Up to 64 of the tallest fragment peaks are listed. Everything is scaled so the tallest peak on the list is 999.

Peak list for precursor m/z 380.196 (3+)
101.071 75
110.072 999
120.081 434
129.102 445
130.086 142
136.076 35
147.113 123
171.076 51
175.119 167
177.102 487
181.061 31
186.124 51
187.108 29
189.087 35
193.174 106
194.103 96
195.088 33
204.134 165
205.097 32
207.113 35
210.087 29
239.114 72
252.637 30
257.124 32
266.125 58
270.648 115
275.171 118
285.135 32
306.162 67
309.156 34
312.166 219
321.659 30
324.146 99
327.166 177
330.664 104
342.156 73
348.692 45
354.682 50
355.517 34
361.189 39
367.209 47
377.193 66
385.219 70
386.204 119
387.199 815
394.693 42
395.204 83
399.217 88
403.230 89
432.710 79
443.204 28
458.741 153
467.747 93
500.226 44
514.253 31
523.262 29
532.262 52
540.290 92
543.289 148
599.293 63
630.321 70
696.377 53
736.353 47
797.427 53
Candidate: GFHTGVHQAGK
Confidence in the match: almost certain, 99%
Molecular formula: C50H75N17O14
Calculated mass: 1137.5679 Da
Matched intensity: 68%
Bonds covered: 10 of 10
Protein's organism: Homo sapiens
Neutral mass: 1137.566 Da
Fragment ions: 110.072 [imm(H)], 177.102 [a2], 129.102 [y1-H2O], 120.081 [imm(F)], 312.166 [y9+++], 204.134 [y2], 458.741 [y9-H2O++], 130.086 [y1-NH3], 147.113 [y1], 386.204 [y4-NH3], 275.171 [y3], 270.648 [y5++], 324.146 [b3-H2O], 467.747 [y9++], 540.290 [y5], 403.230 [y4], 399.217 [y8++], 395.204 [internal-HTGV], 432.710 [b8++], 101.071 [imm(Q)], 342.156 [b3], 239.114 [internal-HT], 385.219 [y4-H2O], 599.293 [b6], 266.125 [internal-HQ], 797.427 [y8], 696.377 [y7], 186.124 [y2-H2O], 736.353 [b7], 348.692 [y7++], 500.226 [b5], 361.189 [y10+++], 285.135 [internal-FH], 205.097 [b2], 257.124 [internal-QAG], 523.262 [y5-NH3], 187.108 [y2-NH3], 443.204 [b4]

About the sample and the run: Organism: Homo sapiens. Conditions of this sample: material: saliva; clinical group: healthy; fraction: 5. These are HCD spectra.